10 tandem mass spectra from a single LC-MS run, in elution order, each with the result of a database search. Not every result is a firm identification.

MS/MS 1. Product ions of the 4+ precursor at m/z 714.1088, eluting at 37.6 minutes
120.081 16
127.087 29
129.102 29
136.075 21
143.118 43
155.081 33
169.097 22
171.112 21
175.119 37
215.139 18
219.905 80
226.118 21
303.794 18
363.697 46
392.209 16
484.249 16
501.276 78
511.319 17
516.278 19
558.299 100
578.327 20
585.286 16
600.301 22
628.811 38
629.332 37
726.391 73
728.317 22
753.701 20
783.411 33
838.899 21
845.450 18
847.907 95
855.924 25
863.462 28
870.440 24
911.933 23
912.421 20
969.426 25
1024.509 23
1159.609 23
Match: GLTGPIGPP(ox)GPAGAPGDKGESGPSGPAGPTGAR
Probability: 0.35
Peak assignments: y1+ = 175.119, y5+ = 501.276, y6+ = 558.299, y7+ = 629.332, y8+ = 726.391, y8++ = 363.697, y9+ = 783.411, y9++ = 392.209, y10+ = 870.440, y11++ = 484.249, y12+ = 1024.509, y19++ = 847.907, y21++ = 911.933, b2+ = 171.112, b10+ = 863.462, b14+ = 1159.609, y19-H2O++ = 838.899, b7-H2O+ = 578.327, b10-H2O+ = 845.450, a2+ = 143.118, int GP-CO = 127.087, int GP = 155.081, int PA = 169.097, int LT = 215.139, int GPA = 226.118

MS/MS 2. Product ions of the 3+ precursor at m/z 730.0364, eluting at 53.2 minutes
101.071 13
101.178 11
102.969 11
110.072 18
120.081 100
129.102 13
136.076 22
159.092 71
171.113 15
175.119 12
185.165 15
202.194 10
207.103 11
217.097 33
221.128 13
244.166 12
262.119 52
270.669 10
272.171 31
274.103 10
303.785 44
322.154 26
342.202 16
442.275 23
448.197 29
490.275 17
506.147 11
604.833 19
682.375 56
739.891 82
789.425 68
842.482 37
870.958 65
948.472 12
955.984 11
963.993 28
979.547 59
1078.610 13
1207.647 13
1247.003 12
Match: FNWYVDGVEVHNAK(fo)TKPR
Probability: 0.50
Could also be: FNWYVDGVEVHNAKTK(fo)PR, 0.35
Peak assignments under the best match: y1+ = 175.119, y2+ = 272.171, y7+ = 842.482, y8+ = 979.547, y8++ = 490.275, y9+ = 1078.610, y10+ = 1207.647, y12++ = 682.375, y13++ = 739.891, y14++ = 789.425, y15++ = 870.958, y16++ = 963.993, b2+ = 262.119, b3+ = 448.197, imm(H) = 110.072, imm(F) = 120.081, imm(Y) = 136.076, imm(W) = 159.092

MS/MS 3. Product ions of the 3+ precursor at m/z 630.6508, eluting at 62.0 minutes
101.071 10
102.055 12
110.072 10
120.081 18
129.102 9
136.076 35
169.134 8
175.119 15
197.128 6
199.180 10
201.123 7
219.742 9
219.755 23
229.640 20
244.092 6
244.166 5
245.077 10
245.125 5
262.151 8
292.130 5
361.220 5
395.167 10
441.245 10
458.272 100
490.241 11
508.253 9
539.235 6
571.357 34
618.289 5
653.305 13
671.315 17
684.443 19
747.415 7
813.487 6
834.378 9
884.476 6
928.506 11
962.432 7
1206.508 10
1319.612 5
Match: EQHLYYQDQ(deam)LLPVSR
Probability: 0.99
Residues the ladder does not order: E1-H3
Peak assignments: y1+ = 175.119, y2+ = 262.151, y3+ = 361.220, y4+ = 458.272, y4++ = 229.640, y5+ = 571.357, y6+ = 684.443, y7+ = 813.487, y8+ = 928.506, b3+ = 395.167, b4+ = 508.253, b5+ = 671.315, b6+ = 834.378, b7+ = 962.432, b8++ = 539.235, b9+ = 1206.508, y2-NH3+ = 245.125, y4-NH3+ = 441.245, b4-H2O+ = 490.241, b5-H2O+ = 653.305, a1+ = 102.055, int PV-CO = 169.134, int PV = 197.128, int QD = 244.092, int DQ(deam) = 245.077, int YQ = 292.130, imm(Q) = 101.071, imm(H) = 110.072, imm(Y) = 136.076

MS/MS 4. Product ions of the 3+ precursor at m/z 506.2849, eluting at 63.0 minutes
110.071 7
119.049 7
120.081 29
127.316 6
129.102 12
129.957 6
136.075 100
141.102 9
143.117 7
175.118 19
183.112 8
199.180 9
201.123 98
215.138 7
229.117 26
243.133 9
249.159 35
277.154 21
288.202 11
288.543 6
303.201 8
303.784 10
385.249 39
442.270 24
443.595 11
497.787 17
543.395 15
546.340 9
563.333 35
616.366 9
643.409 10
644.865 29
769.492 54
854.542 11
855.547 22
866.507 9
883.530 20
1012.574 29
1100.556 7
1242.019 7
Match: DLYLENPEIK(me)IR
Probability: 0.85
Species: Homo sapiens; Residues the ladder does not order: D1-L2, P7-E8, I9-K10
Peak assignments: y1+ = 175.118, y2+ = 288.202, y4+ = 543.395, y6+ = 769.492, y6++ = 385.249, y7+ = 883.530, y7++ = 442.270, y8+ = 1012.574, y9++ = 563.333, y10++ = 644.865, b2+ = 229.117, y7-NH3+ = 866.507, y8-H2O++ = 497.787, a2+ = 201.123, int LE-CO = 215.138, int LE = 243.133, int LY-CO = 249.159, int LY = 277.154, imm(Y) = 136.075

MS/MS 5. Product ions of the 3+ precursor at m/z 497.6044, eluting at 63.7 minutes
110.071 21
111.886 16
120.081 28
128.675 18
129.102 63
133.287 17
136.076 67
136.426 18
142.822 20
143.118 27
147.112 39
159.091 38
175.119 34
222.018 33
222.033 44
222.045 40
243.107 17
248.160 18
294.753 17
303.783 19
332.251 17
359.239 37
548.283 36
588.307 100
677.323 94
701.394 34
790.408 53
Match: NK(me)YQELINDIAR
Probability: 0.85
Species: Homo sapiens; Residues the ladder does not order: N1-Q4, N8-D9, I10-A11
Peak assignments: y1+ = 175.119, y3+ = 359.239, y5+ = 588.307, y6+ = 701.394, b4+ = 548.283, b5+ = 677.323, b6+ = 790.408, b2-H2O++ = 120.081, imm(Y) = 136.076

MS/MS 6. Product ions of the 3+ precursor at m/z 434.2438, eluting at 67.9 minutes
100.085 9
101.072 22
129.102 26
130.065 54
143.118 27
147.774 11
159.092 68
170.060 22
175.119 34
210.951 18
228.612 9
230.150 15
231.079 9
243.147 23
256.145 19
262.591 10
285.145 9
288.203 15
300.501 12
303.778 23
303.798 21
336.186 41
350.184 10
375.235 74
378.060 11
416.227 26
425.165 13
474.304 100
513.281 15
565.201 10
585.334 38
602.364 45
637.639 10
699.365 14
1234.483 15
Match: SK(me)WPWQVSLR
Probability: 0.90
Residues the ladder does not order: S1-K2
Peak assignments: y1+ = 175.119, y2+ = 288.203, y3+ = 375.235, y4+ = 474.304, y5+ = 602.364, b2+ = 230.150, b3+ = 416.227, b4+ = 513.281, b5+ = 699.365, b5++ = 350.184, y5-NH3+ = 585.334, imm(Q) = 101.072, imm(W) = 159.092

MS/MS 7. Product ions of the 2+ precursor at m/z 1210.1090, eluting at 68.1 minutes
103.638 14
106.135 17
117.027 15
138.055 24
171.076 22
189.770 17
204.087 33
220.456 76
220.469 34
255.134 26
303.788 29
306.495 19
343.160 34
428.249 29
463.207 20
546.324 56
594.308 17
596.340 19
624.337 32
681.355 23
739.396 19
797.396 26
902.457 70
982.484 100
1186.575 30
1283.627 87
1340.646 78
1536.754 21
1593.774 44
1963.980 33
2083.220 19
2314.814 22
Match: no confident match

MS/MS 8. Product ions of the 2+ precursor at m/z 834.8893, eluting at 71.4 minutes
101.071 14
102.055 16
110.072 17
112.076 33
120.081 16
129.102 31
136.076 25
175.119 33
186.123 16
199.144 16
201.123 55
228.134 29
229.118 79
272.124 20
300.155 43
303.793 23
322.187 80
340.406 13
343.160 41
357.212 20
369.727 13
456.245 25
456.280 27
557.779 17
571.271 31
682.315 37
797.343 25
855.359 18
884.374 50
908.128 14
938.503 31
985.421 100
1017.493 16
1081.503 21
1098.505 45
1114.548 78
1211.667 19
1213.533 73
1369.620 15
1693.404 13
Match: DLAK(fo)DITSDTSGDFR
Probability: 0.90
Species: Homo sapiens; Residues the ladder does not order: D1-L2, T10-D13
Peak assignments: y1+ = 175.119, y2+ = 322.187, y6+ = 682.315, y7+ = 797.343, y8+ = 884.374, y9+ = 985.421, y10+ = 1098.505, y11+ = 1213.533, y12+ = 1369.620, b2+ = 229.118, b3+ = 300.155, b4+ = 456.245, b5+ = 571.271, a2+ = 201.123, int AK(fo) = 228.134, int K(fo)D = 272.124, int AK(fo)D = 343.160, imm(F) = 120.081

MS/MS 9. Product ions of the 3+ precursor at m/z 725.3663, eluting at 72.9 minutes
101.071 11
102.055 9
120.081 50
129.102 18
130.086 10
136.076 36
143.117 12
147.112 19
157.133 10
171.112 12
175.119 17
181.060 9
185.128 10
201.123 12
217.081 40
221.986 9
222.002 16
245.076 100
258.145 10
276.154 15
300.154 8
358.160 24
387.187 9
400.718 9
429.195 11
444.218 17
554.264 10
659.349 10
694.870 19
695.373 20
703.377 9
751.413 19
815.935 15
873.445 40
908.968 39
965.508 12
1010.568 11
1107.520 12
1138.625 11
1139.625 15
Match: DELADEIANSSGK(me)GALALEEK
Probability: 0.30
Peak assignments: y1+ = 147.112, y2+ = 276.154, y13++ = 659.349, y14++ = 694.870, y15++ = 751.413, y16++ = 815.935, y17++ = 873.445, y18++ = 908.968, y19++ = 965.508, b2+ = 245.076, b3+ = 358.160, b4+ = 429.195, y1-H2O+ = 129.102, y1-NH3+ = 130.086, y2-H2O+ = 258.145, y3-H2O+ = 387.187, a2+ = 217.081, int LA-CO = 157.133, int LA = 185.128, int LAD = 300.154, imm(E) = 102.055, y14++ M+1 = 695.373

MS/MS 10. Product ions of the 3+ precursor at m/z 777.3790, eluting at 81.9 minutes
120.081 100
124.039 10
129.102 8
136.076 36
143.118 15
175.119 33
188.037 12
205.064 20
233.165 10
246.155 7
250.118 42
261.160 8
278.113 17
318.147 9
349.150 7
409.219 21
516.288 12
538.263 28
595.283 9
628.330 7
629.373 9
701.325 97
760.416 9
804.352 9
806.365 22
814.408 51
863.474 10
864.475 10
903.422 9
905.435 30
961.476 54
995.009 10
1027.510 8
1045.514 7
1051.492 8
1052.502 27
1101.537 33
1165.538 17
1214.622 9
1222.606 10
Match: NYAEAK(me)DVFLGM(ox)FLYEYAR
Probability: 0.65
Could also be: NYAE(me)AKDVFLGM(ox)FLYEYAR, 0.15; NYAEAKD(me)VFLGM(ox)FLYEYAR, 0.10
Species: Homo sapiens
Peak assignments under the best match: y1+ = 175.119, y2+ = 246.155, y3+ = 409.219, y4+ = 538.263, y5+ = 701.325, y6+ = 814.408, y7+ = 961.476, y9+ = 1165.538, b2+ = 278.113, b3+ = 349.150, b7+ = 806.365, b8+ = 905.435, b9+ = 1052.502, b11+ = 1222.606, y9-CH4SO+ = 1101.537, y10-CH4SO+ = 1214.622, a2+ = 250.118, int GM(ox) = 205.064, int FL-CO = 233.165, int FL = 261.160, int LGM(ox) = 318.147, imm(F) = 120.081, imm(Y) = 136.076

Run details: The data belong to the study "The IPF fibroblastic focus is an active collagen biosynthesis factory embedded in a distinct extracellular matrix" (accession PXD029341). The sample originates from Homo sapiens. Recorded for this sample: material: lung tissue, laser capture microdissected; clinical group: idiopathic pulmonary fibrosis. The sample was digested using trypsin. Spectra were acquired by HCD fragmentation; the instrument was Q Exactive HF.